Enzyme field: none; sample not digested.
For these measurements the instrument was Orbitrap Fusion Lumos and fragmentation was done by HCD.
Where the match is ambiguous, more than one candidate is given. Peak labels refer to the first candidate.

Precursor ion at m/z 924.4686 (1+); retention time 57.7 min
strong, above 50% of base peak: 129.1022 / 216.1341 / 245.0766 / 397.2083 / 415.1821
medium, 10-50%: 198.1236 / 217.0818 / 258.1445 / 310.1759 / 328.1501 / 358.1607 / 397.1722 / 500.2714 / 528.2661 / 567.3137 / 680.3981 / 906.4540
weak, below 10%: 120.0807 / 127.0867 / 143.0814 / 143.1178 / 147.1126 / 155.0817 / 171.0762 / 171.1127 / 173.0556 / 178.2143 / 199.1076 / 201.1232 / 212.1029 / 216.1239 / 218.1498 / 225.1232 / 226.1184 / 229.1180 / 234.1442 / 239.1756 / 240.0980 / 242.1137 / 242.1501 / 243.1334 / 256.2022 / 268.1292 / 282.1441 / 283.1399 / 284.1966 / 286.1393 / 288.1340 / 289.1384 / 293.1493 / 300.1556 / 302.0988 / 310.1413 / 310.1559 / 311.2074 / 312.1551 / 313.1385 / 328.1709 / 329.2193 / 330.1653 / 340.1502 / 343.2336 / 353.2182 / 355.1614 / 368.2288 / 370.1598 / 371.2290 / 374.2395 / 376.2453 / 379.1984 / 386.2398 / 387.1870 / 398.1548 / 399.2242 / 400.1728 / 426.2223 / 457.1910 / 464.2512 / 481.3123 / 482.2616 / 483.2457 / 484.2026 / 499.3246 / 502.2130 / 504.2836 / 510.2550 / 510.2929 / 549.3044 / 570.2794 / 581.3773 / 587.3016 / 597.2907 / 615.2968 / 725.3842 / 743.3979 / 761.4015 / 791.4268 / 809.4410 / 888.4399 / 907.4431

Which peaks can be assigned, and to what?
310.1759: y2, 397.2083: y3, 510.2929: y4, 567.3137: y5, 680.3981: y6, 809.4410: y7, 245.0766: b2, 358.1607: b3, 415.1821: b4, 528.2661: b5, 615.2968: b6, 743.3979: b7, 379.1984: y3-H2O, 549.3044: y5-H2O, 791.4268: y7-H2O, 397.1722: b4-H2O, 510.2550: b5-H2O, 597.2907: b6-H2O, 725.3842: b7-H2O, 217.0818: a2, 330.1653: a3, 387.1870: a4, 500.2714: a5, 587.3016: a6, 906.4540: precursor-H2O, 907.4431: precursor-NH3, 143.1178: internal LG-CO, 171.1127: internal LG, 198.1236: internal SK-H2O, 201.1232: internal LS, 216.1341: internal SK, 225.1232: internal EL-H2O, 243.1334: internal EL, 258.1445: internal GLS, 282.1441: internal ELG-H2O, 284.1966: internal LGL, 300.1556: internal ELG, 311.2074: internal LSK-H2O, 329.2193: internal LSK, 371.2290: internal LGLS, 386.2398: internal GLSK

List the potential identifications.
DELGLSKY
ID confidence: 99%
Next best: n/a

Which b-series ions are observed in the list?
b2, b3, b4, b5, b6 and b7.

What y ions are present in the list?
y2, y3, y4, y5, y6 and y7.